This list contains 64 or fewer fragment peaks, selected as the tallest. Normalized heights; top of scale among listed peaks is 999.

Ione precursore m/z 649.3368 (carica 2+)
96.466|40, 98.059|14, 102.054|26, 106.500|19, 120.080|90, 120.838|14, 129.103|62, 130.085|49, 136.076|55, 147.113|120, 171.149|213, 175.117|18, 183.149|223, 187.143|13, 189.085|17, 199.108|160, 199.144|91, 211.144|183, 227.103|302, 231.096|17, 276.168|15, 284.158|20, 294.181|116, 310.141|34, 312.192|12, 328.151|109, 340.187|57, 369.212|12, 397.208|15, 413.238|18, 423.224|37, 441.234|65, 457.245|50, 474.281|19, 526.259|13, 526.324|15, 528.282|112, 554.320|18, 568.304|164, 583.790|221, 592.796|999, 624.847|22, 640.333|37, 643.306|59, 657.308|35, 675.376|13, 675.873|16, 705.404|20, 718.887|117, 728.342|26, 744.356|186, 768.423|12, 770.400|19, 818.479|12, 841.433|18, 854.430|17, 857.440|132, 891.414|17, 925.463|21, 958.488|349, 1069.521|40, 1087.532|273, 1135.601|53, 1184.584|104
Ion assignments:
592.80	y(10)(2+)
958.49	y(8)
227.10	PE internal
1087.53	y(9)
183.15	a(2)
583.79	y(10)-18(2+)
744.36	y(6)
211.14	b(2)
199.11	PE-28 internal
857.44	y(7)
147.11	y(1)
294.18	y(2)
528.28	y(4)
328.15	PET internal
1184.58	y(10)
120.08	imm(F)
441.23	b(4)
129.10	y(1)-18
643.31	y(5)
340.19	b(3)
136.08	imm(Y)
457.25	y(3)
130.09	y(1)-17
1069.52	y(9)-18
423.22	b(4)-18
640.33	p-18(2+)
657.31	PETLTD internal
310.14	PET-18 internal
102.05	imm(E)
770.40	b(7)
413.24	a(4)
841.43	b(8)
554.32	b(5)
231.10	ET internal
276.17	y(2)-18
526.32	a(5)
312.19	a(3)
Call: LPETLTDAYFK - high, 99%
Molecular formula: C61H92N12O19
Error: -0.9 ppm
Explained intensity: 81%
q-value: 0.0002
Residues the ladder does not order: none

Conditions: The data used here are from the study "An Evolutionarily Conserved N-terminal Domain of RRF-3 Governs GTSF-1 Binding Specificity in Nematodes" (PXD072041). Species listed for the study: Caenorhabditis briggsae and Pristionchus pacificus. The sample: material: whole animals (gravid adults); genotype: wild type; treatment: IgG control (rabbit IgG); time: adult; extract: immunoprecipitation. Enzymatic digestion was performed using trypsin. These are HCD spectra acquired on Q Exactive Plus.